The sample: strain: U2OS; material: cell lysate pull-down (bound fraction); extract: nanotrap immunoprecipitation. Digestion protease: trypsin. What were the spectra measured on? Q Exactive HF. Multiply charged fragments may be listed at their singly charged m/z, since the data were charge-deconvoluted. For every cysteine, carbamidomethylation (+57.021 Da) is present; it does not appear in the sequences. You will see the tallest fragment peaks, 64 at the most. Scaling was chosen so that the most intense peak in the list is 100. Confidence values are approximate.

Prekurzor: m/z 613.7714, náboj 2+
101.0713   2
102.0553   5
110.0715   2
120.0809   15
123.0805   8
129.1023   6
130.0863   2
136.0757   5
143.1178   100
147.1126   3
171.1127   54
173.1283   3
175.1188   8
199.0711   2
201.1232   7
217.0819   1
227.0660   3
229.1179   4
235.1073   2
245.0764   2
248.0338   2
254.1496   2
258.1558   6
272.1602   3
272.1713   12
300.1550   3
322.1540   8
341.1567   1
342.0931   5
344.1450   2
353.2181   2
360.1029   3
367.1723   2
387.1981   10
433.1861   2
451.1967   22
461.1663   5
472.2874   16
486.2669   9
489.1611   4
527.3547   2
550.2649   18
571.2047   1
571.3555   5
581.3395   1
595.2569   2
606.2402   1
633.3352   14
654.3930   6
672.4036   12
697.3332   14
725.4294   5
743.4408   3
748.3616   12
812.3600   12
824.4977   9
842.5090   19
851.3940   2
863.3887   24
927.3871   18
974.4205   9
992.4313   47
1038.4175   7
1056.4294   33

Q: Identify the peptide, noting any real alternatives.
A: AVEDDFVEM[+15.9949]R (99%)

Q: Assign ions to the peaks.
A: y1 = 175.1188; y2 = 322.1540; y3 = 451.1967; y4 = 550.2649; y5 = 697.3332; y6 = 812.3600; y7 = 927.3871; y8 = 1056.4294; b2 = 171.1127; b3 = 300.1550; y2-CH4SO = 258.1558; y3-CH4SO = 387.1981; y3-H2O = 433.1861; y4-CH4SO = 486.2669; y5-CH4SO = 633.3352; y6-CH4SO = 748.3616; y7-CH4SO = 863.3887; y8-CH4SO = 992.4313; y8-H2O = 1038.4175; a2 = 143.1178; a3 = 272.1602; int VE-CO = 201.1232; int ED-CO = 217.0819; int ED-H2O = 227.0660; int VE = 229.1179; int ED = 245.0764; int EDD-H2O = 342.0931; int VED = 344.1450; int EDD = 360.1029; Imm-E = 102.0553; Imm-F = 120.0809

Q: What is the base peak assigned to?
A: The ion a2 gives the peak at m/z 143.1178; it corresponds to the first 2 residues (AV), charge 1+, minus CO.

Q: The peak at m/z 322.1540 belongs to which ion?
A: m/z 322.1540, ion y2, the last 2 residues (MR), charge 1+.

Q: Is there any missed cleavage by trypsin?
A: It has none.

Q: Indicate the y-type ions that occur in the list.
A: y1, y2, y3, y4, y5, y6, y7 and y8.